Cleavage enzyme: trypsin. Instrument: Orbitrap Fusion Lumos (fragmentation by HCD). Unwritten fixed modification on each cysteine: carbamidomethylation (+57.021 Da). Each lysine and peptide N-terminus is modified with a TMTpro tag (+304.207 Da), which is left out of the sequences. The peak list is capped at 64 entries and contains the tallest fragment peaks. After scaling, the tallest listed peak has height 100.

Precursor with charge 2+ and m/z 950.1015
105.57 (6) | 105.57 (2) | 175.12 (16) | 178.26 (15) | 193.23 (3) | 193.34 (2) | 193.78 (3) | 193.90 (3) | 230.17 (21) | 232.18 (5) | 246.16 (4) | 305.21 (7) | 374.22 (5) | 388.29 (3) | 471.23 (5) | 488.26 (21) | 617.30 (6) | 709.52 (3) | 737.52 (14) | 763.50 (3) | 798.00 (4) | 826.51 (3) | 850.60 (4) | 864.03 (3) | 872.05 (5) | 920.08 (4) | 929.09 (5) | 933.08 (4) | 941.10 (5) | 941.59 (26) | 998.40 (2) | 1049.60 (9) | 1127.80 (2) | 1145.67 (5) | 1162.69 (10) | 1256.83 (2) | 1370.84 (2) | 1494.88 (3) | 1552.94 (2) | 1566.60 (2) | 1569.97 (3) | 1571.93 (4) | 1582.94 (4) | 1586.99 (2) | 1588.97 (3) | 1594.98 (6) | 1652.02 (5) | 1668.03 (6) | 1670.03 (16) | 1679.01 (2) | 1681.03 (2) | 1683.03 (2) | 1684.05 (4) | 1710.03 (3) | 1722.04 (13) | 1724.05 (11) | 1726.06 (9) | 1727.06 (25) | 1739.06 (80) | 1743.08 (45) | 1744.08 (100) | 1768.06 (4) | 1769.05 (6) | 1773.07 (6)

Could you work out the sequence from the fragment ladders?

The neutral mass is 1898.188 Da for the 2+ precursor at m/z 950.1015.

y series, C-terminal end first, starting from the mass of water plus a proton (19.018):
y1 175.12: +156.10 = R
y2 246.16: +71.04 = A
y3 374.22: +128.06 = Q
y4 488.26: +114.04 = N
y5 617.30: +129.04 = E
y6 1049.60: +432.30 = K(+304.21)
y7 1162.69: +113.09 = L/I
Spacing between the final y ion and MH+: 736.51 = K(+304.21) with the terminal +304.21

With a proton (1.007) as the starting point, the b ladder from the N-terminus reads:
b1 737.52: +736.51 = K(+304.21) with the terminal +304.21
b2 850.60: +113.08 = L/I

matched_peptide = KLKENQAR; calculated_mass = 1898.188 Da. The masses do not tell L from I, so that choice is not read from the ladders.

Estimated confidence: 99%
Peak assignments:
941.59 → precursor-NH3^2
488.26 → y4
175.12 → y1
737.52 → b1
1162.69 → y7
1049.60 → y6
305.21 → whole tag
617.30 → y5
941.10 → precursor-H2O^2
471.23 → y4-NH3
1145.67 → y7-NH3
374.22 → y3
246.16 → y2
850.60 → b2
763.50 → b5^2
709.52 → a1